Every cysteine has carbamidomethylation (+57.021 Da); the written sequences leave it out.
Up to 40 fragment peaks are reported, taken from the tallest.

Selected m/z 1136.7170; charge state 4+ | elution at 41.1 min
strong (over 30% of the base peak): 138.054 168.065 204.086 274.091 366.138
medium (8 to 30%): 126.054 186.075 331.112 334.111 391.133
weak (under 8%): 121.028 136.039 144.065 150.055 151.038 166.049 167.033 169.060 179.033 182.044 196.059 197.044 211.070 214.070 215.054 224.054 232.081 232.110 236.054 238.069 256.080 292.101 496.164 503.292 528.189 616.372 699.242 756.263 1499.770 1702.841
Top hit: no reliable match
Observed mass: 4542.839 Da

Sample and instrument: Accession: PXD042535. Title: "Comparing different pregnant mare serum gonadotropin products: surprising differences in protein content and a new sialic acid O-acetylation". Organism: Equus caballus. The study compares the protein composition and the site-specific N-glycosylation of four commercial pregnant mare serum gonadotropin (equine chorionic gonadotropin) products by proteomics. Each product is one run, analysed for protein identification and glycopeptides. Proteins were digested with trypsin. Measured on Q Exactive.